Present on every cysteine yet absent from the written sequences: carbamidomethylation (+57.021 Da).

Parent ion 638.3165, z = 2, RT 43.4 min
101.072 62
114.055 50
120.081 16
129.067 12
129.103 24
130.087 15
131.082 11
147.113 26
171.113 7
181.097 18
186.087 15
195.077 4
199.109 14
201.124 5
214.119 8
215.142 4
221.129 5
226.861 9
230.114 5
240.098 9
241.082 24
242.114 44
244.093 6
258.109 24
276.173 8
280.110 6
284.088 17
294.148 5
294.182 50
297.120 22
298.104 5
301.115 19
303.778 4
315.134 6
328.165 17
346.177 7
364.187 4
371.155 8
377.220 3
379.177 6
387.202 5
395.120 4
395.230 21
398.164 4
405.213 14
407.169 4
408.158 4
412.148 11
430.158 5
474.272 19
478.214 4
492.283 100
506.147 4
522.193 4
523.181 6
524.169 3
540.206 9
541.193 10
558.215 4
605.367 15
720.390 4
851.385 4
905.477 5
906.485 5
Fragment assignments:
147.113 → y1
294.182 → y2
395.230 → y3
492.283 → y4
605.367 → y5
720.390 → y6
905.477 → y8
114.055 → b1
242.114 → b2
371.155 → b3
129.103 → y1-H2O
130.087 → y1-NH3
276.173 → y2-H2O
377.220 → y3-H2O
474.272 → y4-H2O
214.119 → a2
171.113 → int(PT-CO)
181.097 → int(PT-H2O)
186.087 → int(GQ)
199.109 → int(PT)
230.114 → int(QE-CO)
240.098 → int(QE-H2O)
244.093 → int(QD)
258.109 → int(QE)
301.115 → int(GQD)
328.165 → int(PTF-H2O)
346.177 → int(PTF)
430.158 → int(EGQD)
101.072 → Q immonium
120.081 → F immonium
906.485 → y8 isotope
What it could be:
1. [Acetyl]-AQEGQDIPTFK [secure]
Modifications: acetylation on the N-terminus
Elemental formula: C56H86N14O20
Theoretical neutral mass: 1274.6143 Da
Precursor error: +3.3 ppm
Share of listed intensity explained: 72%
Source protein: GTP-binding nuclear protein Ran (Ran, Q9VZ23)
Organism: Drosophila melanogaster
Order taken from the database: G4-Q5

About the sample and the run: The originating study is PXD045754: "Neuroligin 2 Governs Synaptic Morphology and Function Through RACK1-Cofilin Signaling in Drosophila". The sample analysed here came from Drosophila melanogaster. The sample: extract: affinity pull-down. Protein digestion was performed with trypsin. Mass spectrometer Q Exactive, fragmentation HCD.